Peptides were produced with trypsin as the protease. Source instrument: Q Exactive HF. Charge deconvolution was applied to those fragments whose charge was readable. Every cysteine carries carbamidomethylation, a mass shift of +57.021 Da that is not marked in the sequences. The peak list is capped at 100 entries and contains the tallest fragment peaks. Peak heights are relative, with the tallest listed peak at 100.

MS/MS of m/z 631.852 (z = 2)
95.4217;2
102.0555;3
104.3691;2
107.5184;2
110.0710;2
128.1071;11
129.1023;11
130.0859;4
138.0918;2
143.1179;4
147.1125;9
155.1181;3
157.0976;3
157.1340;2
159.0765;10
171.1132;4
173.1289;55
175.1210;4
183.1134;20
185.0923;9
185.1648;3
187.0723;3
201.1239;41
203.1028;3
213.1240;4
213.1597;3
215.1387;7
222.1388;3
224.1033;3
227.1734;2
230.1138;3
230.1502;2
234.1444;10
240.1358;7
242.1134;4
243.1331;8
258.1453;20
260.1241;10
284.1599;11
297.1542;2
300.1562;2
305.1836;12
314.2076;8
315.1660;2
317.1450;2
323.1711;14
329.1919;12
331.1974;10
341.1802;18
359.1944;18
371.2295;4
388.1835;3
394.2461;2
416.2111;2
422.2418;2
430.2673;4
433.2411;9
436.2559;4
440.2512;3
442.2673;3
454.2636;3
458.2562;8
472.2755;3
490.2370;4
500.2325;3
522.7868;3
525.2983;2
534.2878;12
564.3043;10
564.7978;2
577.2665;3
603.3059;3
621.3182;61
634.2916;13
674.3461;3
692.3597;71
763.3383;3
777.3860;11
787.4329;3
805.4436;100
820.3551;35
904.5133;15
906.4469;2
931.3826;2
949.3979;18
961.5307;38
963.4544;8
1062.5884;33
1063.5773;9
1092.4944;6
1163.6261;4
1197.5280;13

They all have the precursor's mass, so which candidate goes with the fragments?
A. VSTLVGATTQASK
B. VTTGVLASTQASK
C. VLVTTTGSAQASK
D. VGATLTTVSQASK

(B)

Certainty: 0.99
Peak annotations:
147.1125: y1
234.1444: y2
305.1836: y3
433.2411: y4
534.2878: y5
621.3182: y6
692.3597: y7
805.4436: y8
904.5133: y9
961.5307: y10
1062.5884: y11
1163.6261: y12
201.1239: b2
359.1944: b4
458.2562: b5
129.1023: y1-H2O
130.0859: y1-NH3
416.2111: y4-NH3
603.3059: y6-H2O
674.3461: y7-H2O
787.4329: y8-H2O
522.7868: y11-H2O^2
183.1134: b2-H2O
284.1599: b3-H2O
341.1802: b4-H2O
440.2512: b5-H2O
173.1289: a2
331.1974: a4
430.2673: a5
157.0976: int GV
159.0765: int TG
185.0923: int TT-H2O
185.1648: int VL-CO
203.1028: int TT
213.1597: int VL
230.1138: int TQ
240.1358: int TGV-H2O
242.1134: int TTG-H2O
258.1453: int TGV
260.1241: int TTG
317.1450: int STQ
371.2295: int TGVL
388.1835: int ASTQ